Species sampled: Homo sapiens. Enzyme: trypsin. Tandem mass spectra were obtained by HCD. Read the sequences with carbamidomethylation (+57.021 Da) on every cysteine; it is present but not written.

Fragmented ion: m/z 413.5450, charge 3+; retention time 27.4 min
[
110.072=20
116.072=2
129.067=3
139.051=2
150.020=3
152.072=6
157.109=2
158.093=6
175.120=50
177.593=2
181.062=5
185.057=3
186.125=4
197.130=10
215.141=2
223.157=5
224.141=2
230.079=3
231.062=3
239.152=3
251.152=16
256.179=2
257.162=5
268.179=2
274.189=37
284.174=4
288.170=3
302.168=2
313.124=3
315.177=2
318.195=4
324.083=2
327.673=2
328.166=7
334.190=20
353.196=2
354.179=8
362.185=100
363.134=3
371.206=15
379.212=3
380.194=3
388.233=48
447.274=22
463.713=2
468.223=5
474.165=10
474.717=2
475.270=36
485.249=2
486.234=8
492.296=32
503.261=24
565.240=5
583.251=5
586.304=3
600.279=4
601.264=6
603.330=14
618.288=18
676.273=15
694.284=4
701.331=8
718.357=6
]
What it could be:
  ELHLQDN[+0.9840]NVR - 0.80
  ELHLQDNN[+0.9840]VR - 0.20
Same sequence; the site is what is uncertain.
From protein: Leucine-rich repeat transmembrane protein FLRT1 (FLRT1, Q9NZU1)
Taxon: Homo sapiens
Precursor neutral mass: 1237.613 Da
Interpreted peaks for the first candidate:
[
110.072=20 "immonium H"
116.072=2 "?"
129.067=3 "?"
139.051=2 "?"
150.020=3 "?"
152.072=6 "?"
157.109=2 "y1-H2O+"
158.093=6 "y1-NH3+"
175.120=50 "y1+"
177.593=2 "?"
181.062=5 "?"
185.057=3 "?"
186.125=4 "?"
197.130=10 "?"
215.141=2 "a2+"
223.157=5 "internal LH-CO"
224.141=2 "?"
230.079=3 "internal N[+0.9840]N"
231.062=3 "internal DN[+0.9840]"
239.152=3 "?"
251.152=16 "internal LH"
256.179=2 "y2-H2O+"
257.162=5 "y2-NH3+"
268.179=2 "?"
274.189=37 "y2+"
284.174=4 "?"
288.170=3 "?"
302.168=2 "b5-H2O++"
313.124=3 "?"
315.177=2 "?"
318.195=4 "?"
324.083=2 "?"
327.673=2 "?"
328.166=7 "?"
334.190=20 "?"
353.196=2 "?"
354.179=8 "?"
362.185=100 "b3-H2O+"
363.134=3 "?"
371.206=15 "y3-NH3+"
379.212=3 "internal HLQ"
380.194=3 "b3+"
388.233=48 "y3+"
447.274=22 "?"
463.713=2 "?"
468.223=5 "?"
474.165=10 "?"
474.717=2 "?"
475.270=36 "b4-H2O+"
485.249=2 "y4-H2O+"
486.234=8 "y4-NH3+"
492.296=32 "internal LHLQ"
503.261=24 "y4+"
565.240=5 "?"
583.251=5 "?"
586.304=3 "?"
600.279=4 "y5-H2O+"
601.264=6 "y5-NH3+"
603.330=14 "b5-H2O+"
618.288=18 "y5+"
676.273=15 "?"
694.284=4 "?"
701.331=8 "?"
718.357=6 "b6-H2O+"
]